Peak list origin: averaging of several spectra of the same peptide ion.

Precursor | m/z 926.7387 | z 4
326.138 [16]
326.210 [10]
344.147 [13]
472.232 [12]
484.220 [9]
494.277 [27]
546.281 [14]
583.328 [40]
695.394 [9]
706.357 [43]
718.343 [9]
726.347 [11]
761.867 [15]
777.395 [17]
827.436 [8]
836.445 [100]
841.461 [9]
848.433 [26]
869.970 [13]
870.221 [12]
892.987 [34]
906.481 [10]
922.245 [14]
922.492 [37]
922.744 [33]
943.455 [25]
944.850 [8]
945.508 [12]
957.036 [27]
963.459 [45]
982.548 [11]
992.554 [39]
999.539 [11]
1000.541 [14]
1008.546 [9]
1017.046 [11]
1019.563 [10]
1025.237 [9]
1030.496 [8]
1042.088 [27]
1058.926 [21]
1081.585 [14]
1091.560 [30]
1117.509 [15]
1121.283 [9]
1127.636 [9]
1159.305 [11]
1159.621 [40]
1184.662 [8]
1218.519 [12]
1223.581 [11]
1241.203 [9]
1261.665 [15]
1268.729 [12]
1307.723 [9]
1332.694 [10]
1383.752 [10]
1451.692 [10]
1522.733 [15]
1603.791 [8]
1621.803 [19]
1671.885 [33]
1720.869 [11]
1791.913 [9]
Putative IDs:
#1 EVDWTQLDHVIDAVVAKIPELAGIKDAAPDATFR 0.99
Mods: none
Chemical formula: C167H263N43O52
Matched intensity: 69%
Source protein: NADH-quinone oxidoreductase subunit G (nuoG, P33602)
Taxon: Escherichia coli
Interpreted peaks: {"836.45": "y16++", "963.46": "y9", "706.36": "y6", "992.55": "y19++", "922.49": "p-NH3++++", "892.99": "y17++", "922.74": "p-NH3++++ M+1", "1671.89": "y16", "1091.56": "y10", "1042.09": "y20++", "494.28": "y4", "957.04": "y18++", "848.43": "y8", "1058.93": "y30+++", "1621.80": "b14", "777.40": "y7", "326.14": "b3-H2O", "1261.67": "y12", "761.87": "b13++", "1522.73": "b13", "922.25": "p-H2O++++", "546.28": "y10++", "344.15": "b3", "982.55": "y28+++", "1223.58": "b10", "1720.87": "b15", "1017.05": "b18++", "726.35": "b12++", "1332.69": "y13", "1451.69": "b12", "1791.91": "b16", "1241.20": "y24++", "1025.24": "y29+++", "1184.66": "y23++", "944.85": "y27+++", "1603.79": "b14-H2O", "827.44": "y16-H2O++"}

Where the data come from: The sample material stems from Escherichia coli. Frag. method: HCD.